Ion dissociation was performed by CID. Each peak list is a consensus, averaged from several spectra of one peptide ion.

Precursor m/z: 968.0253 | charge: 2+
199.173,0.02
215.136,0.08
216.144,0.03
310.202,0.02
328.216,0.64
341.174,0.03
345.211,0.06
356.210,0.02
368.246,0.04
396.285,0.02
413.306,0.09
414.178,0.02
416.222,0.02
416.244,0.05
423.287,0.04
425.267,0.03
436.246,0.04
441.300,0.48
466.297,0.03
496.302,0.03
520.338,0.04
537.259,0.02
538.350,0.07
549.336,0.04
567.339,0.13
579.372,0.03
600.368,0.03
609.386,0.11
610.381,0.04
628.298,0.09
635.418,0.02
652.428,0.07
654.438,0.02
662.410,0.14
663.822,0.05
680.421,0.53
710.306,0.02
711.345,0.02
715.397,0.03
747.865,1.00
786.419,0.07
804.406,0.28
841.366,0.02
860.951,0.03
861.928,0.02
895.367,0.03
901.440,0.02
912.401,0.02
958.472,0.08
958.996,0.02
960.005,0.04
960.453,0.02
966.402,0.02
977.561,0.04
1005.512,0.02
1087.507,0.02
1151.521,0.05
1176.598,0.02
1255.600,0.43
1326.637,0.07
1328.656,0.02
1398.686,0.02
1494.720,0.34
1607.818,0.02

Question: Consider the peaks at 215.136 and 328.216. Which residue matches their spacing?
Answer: The separation is 113.080, consistent with leucine or isoleucine (L/I) at residue mass 113.084.

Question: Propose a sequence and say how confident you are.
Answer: TLLLPAAPAEGDADALAPTK (confidence 99%)

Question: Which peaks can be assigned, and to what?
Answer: [(747.865, "y16^2"), (328.216, "b3"), (680.421, "b7"), (441.300, "b4"), (1255.600, "y13"), (1494.720, "y16"), (804.406, "y17^2"), (662.410, "b7-H2O"), (609.386, "b6"), (413.306, "a4"), (628.298, "y13^2"), (958.472, "y10"), (215.136, "b2"), (1326.637, "y14"), (538.350, "b5"), (786.419, "y8"), (652.428, "a7"), (345.211, "y3"), (663.822, "y14^2"), (416.244, "y4"), (610.381, "b6 M+1"), (423.287, "b4-H2O"), (520.338, "b5-H2O"), (977.561, "b10"), (715.397, "y7"), (860.951, "y18^2"), (600.368, "y6"), (1087.507, "y11"), (1607.818, "y17"), (901.440, "y9"), (310.202, "b3-H2O"), (537.259, "internal PAAPAE"), (958.996, "precursor-H2O^2")]

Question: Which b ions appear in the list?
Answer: b2, b3, b4, b5, b6, b7 and b10.